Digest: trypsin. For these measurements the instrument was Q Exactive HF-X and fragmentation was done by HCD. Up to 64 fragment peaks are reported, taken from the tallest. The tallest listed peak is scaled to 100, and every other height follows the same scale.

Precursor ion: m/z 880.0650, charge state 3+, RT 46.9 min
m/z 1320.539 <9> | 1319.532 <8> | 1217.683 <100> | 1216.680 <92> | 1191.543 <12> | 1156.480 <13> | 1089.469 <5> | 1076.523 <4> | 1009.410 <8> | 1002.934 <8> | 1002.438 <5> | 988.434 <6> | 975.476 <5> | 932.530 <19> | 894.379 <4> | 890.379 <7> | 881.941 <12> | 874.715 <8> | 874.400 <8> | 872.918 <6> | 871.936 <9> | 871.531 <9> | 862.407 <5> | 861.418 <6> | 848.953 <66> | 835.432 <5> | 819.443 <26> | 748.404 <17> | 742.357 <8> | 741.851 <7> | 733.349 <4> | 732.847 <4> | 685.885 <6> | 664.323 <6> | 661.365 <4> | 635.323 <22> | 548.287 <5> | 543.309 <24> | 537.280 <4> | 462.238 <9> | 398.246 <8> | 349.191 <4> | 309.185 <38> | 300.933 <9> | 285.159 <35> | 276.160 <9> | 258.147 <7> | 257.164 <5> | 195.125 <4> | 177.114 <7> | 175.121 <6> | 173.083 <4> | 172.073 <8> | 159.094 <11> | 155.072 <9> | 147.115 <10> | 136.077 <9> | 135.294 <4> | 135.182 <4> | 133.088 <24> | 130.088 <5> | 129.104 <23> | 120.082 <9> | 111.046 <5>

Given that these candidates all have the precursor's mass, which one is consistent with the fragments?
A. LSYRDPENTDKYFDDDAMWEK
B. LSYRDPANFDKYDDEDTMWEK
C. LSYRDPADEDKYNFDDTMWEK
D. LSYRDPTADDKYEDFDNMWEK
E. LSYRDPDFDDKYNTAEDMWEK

Answer: A

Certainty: almost certain, 99%
Ions assigned: 120.082 [imm(F)], 129.104 [y1-18], 130.088 [y1-17], 136.077 [imm(Y)], 147.115 [y1], 159.094 [imm(W)], 258.147 [y2-18], 276.160 [y2], 462.238 [y3], 635.323 [b5], 664.323 [y5], 732.847 [b12-18^2], 733.349 [b12-17^2], 741.851 [b12^2], 742.357 [b12^2 isotope], 861.418 [b7], 872.918 [b14^2], 874.400 [prec-17^3], 894.379 [y7], 975.476 [b8], 1002.438 [y16^2], 1002.934 [y16^2 isotope], 1009.410 [y8], 1076.523 [b9], 1156.480 [y9], 1191.543 [b10], 1319.532 [y10], 1320.539 [y10 isotope]